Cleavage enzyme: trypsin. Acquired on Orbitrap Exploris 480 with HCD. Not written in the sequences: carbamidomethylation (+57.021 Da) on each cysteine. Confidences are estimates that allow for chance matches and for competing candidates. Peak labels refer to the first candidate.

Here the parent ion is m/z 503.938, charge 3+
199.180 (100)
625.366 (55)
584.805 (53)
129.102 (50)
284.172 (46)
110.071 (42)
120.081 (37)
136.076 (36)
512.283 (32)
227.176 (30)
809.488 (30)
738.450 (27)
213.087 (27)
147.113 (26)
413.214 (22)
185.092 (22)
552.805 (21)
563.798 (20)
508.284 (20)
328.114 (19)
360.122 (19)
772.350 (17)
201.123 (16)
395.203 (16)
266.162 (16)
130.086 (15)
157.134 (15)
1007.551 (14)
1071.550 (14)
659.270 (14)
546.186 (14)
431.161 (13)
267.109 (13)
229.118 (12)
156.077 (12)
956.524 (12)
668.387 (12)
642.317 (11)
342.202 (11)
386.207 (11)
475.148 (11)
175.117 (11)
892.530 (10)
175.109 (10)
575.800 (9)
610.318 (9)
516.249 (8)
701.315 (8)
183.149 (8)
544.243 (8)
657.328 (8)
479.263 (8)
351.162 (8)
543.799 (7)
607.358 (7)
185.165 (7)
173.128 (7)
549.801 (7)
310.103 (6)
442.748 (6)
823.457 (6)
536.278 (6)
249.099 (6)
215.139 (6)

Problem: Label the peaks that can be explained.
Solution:
199.180,a2
625.366,y5
584.805,y10++
129.102,y1-H2O
284.172,y2
110.071,immonium H
512.283,y4
227.176,b2
809.488,y7
738.450,y6
213.087,internal DP
147.113,y1
413.214,y3
185.092,internal DP-CO
552.805,y10-CH4SO++
328.114,internal DPD
360.122,internal PDM[Oxidation]
772.350,b7
201.123,internal LD-CO
395.203,y3-H2O
266.162,y2-H2O
130.086,y1-NH3
1007.551,y9-CH4SO
1071.550,y9
431.161,internal PDM[Oxidation]A
267.109,internal EH
229.118,internal LD
956.524,y8
642.317,y11++
342.202,b3
475.148,internal DPDM[Oxidation]
892.530,y8-CH4SO
575.800,y10-H2O++
610.318,y11-CH4SO++
701.315,b6
544.243,internal PDM[Oxidation]AL
657.328,internal PDM[Oxidation]ALL
479.263,internal LVEH
607.358,y5-H2O
536.278,y9++
249.099,internal EH-H2O

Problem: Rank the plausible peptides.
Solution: LLDPDM[Oxidation]ALLVEHK
Certainty: 0.99